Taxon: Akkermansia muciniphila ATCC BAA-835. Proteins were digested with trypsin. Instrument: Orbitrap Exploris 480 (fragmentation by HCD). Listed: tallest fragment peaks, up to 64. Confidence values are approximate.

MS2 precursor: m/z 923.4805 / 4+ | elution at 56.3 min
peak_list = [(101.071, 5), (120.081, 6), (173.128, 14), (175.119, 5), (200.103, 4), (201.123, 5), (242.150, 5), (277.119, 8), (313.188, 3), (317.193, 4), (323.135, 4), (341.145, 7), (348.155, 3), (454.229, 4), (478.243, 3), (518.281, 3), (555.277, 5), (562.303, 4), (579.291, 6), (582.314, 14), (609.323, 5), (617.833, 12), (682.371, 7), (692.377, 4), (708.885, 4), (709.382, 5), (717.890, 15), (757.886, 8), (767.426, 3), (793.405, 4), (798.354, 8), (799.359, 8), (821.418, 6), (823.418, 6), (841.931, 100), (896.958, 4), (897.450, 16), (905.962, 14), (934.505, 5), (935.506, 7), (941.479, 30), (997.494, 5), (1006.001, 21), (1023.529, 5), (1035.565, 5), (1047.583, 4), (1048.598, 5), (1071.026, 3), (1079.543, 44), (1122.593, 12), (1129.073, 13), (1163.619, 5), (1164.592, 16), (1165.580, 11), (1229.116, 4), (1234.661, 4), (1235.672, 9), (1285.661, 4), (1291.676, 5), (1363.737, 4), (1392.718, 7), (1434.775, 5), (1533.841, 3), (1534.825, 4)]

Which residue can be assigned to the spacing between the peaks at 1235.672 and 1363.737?
The interval measures 128.065 and matches glutamine (Q), residue mass 128.059.

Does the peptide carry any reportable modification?
Nope.

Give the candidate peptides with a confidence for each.
1. SIPDLVHNFVLQAVFEAQPAPAEEMERLLEAAR - confident, 99%

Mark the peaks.
- 175.119: y1
- 317.193: y3
- 609.323: y10(2+)
- 757.886: y13(2+)
- 793.405: y14(2+)
- 841.931: y15(2+)
- 905.962: y16(2+)
- 941.479: y17(2+)
- 1006.001: y18(2+)
- 1079.543: y19(2+)
- 1129.073: y20(2+)
- 1164.592: y21(2+)
- 201.123: b2
- 1023.529: b9
- 1122.593: b10
- 1235.672: b11
- 1363.737: b12
- 682.371: b12(2+)
- 1434.775: b13
- 717.890: b13(2+)
- 1533.841: b14
- 767.426: b14(2+)
- 897.450: y16-NH3(2+)
- 997.494: y18-NH3(2+)
- 1071.026: y19-NH3(2+)
- 708.885: b13-H2O(2+)
- 709.382: b13-NH3(2+)
- 1229.116: b23-NH3(2+)
- 173.128: a2
- 200.103: int. QA
- 242.150: int. LQ
- 277.119: int. FE
- 313.188: int. LQA
- 348.155: int. FEA
- 562.303: int. PDLVH
- 101.071: imm. Q
- 120.081: imm. F

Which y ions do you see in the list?
y1, y3, y10, y13, y14, y15, y16, y17, y18, y19, y20 and y21.

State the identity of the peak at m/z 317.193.
The peak at m/z 317.193 comes from y3, that is, the last 3 residues (AAR), charge 1+.